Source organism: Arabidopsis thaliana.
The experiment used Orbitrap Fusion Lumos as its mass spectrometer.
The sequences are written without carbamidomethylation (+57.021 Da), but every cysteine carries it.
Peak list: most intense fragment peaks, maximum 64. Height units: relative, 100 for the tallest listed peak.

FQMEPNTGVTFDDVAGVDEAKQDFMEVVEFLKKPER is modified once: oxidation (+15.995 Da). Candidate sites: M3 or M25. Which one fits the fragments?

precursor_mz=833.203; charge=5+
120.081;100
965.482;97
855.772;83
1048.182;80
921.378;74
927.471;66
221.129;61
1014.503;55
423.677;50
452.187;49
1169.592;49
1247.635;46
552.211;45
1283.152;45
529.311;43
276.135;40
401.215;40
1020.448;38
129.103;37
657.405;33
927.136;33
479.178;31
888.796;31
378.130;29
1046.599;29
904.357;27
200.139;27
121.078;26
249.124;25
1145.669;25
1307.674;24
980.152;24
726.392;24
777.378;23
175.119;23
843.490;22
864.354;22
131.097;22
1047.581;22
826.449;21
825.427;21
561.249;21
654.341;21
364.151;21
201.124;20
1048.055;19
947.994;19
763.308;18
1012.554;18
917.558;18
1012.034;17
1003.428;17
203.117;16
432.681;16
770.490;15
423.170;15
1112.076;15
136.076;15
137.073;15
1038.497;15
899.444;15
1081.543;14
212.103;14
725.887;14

The site of modification is M3; the peptide is FQM[+15.9949]EPNTGVTFDDVAGVDEAKQDFMEVVEFLKKPER. Ion(s) y22(3+) at 855.772, y25(3+) at 965.482 and y27(3+) at 1048.182: match for M3, no match for M25.

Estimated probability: 0.99
Peaks accounted for: 120.08 imm. F, 965.48 y25(3+), 855.77 y22(3+), 1048.18 y27(3+), 921.38 b8, 927.47 y24(3+) 13C, 221.13 internal TF-CO, 1014.50 y26(3+), 1169.59 y19(2+), 1247.64 y21(2+), 552.21 b4, 1283.15 y22(2+), 529.31 y4, 276.14 b2, 401.22 y3, 1020.45 b9, 657.41 y5, 927.14 y24(3+), 479.18 internal TFDD, 888.80 y23(3+), 378.13 internal FDD, 1046.60 y8, 904.36 b8-NH3, 200.14 internal AK, 249.12 internal TF, 1145.67 y9, 175.12 y1, 864.35 b7, 826.45 y13(2+), 364.15 internal TFD, 201.12 internal VT, 947.99 y15(2+), 763.31 b6, 917.56 y7, 1012.03 y16(2+), 1003.43 b9-NH3, 770.49 y6, 423.17 b3, 1112.08 y18(2+), 212.10 internal PN